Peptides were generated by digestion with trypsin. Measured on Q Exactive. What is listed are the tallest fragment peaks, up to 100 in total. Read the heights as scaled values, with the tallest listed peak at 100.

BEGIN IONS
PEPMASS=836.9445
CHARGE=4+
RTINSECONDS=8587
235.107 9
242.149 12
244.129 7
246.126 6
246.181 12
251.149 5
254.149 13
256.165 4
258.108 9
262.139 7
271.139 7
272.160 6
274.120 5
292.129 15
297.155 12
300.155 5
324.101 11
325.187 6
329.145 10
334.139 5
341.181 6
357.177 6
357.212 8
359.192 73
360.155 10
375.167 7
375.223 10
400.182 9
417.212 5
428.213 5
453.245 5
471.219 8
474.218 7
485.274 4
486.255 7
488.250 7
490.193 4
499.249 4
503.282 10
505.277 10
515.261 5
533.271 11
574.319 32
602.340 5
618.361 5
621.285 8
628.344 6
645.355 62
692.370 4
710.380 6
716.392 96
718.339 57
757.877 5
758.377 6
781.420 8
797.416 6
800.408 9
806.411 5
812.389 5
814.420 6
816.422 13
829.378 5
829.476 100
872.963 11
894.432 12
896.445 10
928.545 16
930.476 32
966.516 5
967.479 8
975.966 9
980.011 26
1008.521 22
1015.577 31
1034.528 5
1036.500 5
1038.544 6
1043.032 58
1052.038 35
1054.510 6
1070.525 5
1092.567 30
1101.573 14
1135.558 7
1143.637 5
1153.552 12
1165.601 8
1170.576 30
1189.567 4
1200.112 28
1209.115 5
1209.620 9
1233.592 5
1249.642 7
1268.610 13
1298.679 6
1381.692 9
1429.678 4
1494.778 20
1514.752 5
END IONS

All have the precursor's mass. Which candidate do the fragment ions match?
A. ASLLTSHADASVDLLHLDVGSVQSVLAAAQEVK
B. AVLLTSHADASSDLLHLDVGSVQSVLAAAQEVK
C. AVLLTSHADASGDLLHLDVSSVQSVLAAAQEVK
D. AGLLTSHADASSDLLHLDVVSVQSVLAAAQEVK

Best fit: A

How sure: very high
Annotation:
246.181	y2
375.223	y3
503.282	y4
574.319	y5
645.355	y6
716.392	y7
829.476	y8
928.545	y9
1015.577	y10
1143.637	y11
272.160	b3
710.380	b7
781.420	b8
896.445	b9
967.479	b10
1054.510	b11
1268.610	b13
1381.692	b14
1494.778	b15
816.422	b16++
872.963	b17++
930.476	b18++
980.011	b19++
1008.521	b20++
1052.038	b21++
1101.573	b22++
1165.601	b23++
1209.115	b24++
806.411	b24+++
357.212	y3-H2O
485.274	y4-H2O
486.255	y4-NH3
254.149	b3-H2O
692.370	b7-H2O
1036.500	b11-H2O
1043.032	b21-H2O++
1092.567	b22-H2O++
1200.112	b24-H2O++
1249.642	b25-H2O++
244.129	internal VGS
251.149	internal LH
256.165	internal LAA
258.108	internal QE
271.139	internal AAQ
329.145	internal AQE
357.177	internal QEV
400.182	internal AAQE
428.213	internal AQEV
1209.620	b24++ isotope